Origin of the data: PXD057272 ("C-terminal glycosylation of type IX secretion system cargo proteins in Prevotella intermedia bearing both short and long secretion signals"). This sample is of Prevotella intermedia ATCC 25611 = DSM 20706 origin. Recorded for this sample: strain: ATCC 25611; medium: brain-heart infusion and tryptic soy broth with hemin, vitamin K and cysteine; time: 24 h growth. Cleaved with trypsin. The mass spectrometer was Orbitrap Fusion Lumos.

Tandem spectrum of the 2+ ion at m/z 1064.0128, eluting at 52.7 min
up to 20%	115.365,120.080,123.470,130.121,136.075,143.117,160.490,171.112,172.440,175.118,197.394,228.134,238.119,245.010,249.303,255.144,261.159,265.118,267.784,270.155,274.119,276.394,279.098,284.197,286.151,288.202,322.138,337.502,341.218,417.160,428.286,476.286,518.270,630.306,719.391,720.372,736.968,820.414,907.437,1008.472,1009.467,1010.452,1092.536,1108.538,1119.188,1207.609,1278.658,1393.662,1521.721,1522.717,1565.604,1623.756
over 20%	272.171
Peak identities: -
Candidate sequences: unknown
Neutral mass: 2126.011 Da